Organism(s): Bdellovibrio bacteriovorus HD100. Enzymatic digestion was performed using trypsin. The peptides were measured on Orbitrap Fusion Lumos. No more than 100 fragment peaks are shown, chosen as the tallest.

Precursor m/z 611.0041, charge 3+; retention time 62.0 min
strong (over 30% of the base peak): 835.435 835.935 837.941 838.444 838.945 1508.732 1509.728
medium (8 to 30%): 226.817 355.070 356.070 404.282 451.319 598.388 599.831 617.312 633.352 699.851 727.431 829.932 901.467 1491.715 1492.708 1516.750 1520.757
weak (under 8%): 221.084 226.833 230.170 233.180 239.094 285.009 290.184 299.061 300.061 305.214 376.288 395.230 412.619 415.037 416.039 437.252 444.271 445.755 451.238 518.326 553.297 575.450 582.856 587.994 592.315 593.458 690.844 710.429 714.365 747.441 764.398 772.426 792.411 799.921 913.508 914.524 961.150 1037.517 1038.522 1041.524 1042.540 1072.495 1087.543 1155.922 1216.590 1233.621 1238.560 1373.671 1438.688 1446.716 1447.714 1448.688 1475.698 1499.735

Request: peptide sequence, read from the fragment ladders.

Converting the precursor at m/z 611.0041 (3+) to neutral mass gives 1829.990 Da.

Starting from water plus a proton (19.018), the y series reads from the C-terminus:
y1 451.319: +432.301 = K(+304.21)
y2 598.388: +147.069 = F
y3 727.431: +129.043 = E
y4 913.508: +186.077 = W
Step from the final y ion to the whole peptide (MH+): 917.49 = a gap, left open

b ions in order from the N-terminus, measured from a proton (1.007):
b1 404.282: +403.275 = V with the terminal +304.21
b2 518.326: +114.044 = N
b3 633.352: +115.026 = D
b? 1233.621: +600.269 = a gap, left open
Between the last b ion and the whole peptide (MH+ - H2O): 579.37 = a gap consistent with F + K(+304.21)

Between the cleavages of b 633.352 and y 913.508, by the precursor mass: 285.15 = a gap consistent with E + R, or V + W

Result: [+304.2071]-VND<285.15>WEFK[+304.2071], incomplete where a mass is shown.

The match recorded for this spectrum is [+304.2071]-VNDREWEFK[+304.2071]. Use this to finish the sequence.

285.15: RE, 285.144 by calculation
Its calculated mass is 1829.992 Da, and the precursor gives 1829.990.

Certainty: 99%
Ions assigned:
305.214: cleaved tag
376.288: a1
395.230: b4^2
404.282: b1
451.238: b5-NH3^2
451.319: y1
518.326: b2
598.388: y2
599.831: y6^2
617.312: b7^2
633.352: b3
690.844: b8^2
714.365: y8^2
727.431: y3
772.426: b4-NH3
901.467: b5-NH3
913.508: y4
1087.543: b6-NH3
1216.590: b7-NH3
1233.621: b7